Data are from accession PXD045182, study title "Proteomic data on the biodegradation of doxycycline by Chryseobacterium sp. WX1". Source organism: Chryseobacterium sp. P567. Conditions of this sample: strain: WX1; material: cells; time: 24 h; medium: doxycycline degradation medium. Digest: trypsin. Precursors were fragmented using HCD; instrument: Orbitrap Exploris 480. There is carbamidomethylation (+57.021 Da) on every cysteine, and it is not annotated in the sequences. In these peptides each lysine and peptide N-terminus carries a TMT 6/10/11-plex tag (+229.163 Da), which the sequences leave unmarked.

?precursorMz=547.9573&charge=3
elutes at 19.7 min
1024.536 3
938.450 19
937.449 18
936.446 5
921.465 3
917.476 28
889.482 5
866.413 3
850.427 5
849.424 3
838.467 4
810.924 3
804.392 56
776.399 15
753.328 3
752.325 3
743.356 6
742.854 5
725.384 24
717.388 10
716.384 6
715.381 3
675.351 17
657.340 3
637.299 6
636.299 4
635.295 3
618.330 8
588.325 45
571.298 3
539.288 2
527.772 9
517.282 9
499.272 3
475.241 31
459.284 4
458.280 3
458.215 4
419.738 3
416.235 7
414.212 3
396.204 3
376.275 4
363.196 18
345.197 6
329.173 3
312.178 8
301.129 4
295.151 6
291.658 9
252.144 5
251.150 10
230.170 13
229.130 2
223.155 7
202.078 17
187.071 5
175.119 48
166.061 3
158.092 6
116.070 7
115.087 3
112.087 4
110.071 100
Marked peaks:
y1 +R: 175.12
y2 +H: 312.18
y3 +Y: 475.24
y4 +L: 588.33
y5 +H: 725.38
y5^2: 363.20
y6 +L: 838.47
y6^2: 419.74
y8 +GE: 1024.54
b1 +D: 345.20
b2 +A: 416.24
b3 +T: 517.28
b4 +T: 618.33
b5 +G: 675.35
b6 +E: 804.39
b7 +L: 917.48
b8^2 +H: 527.77
y1-NH3: 158.09
y2-NH3: 295.15
y3-NH3: 458.22
y4-NH3: 571.30
b3-H2O: 499.27
b5-H2O: 657.34
a6: 776.40
a7: 889.48
int. GE: 187.07
int. LH-CO: 223.16
int. LH: 251.15
int. YH: 301.13
int. HLY: 414.21
H immonium: 110.07
R-NH3 immonium: 112.09
tag ion: 230.17
Suggested sequence: DATTGELHLYHR
How sure: 99%
Next best: none in contention
PTMs: only the fixed ones
Share of listed intensity explained: 75%
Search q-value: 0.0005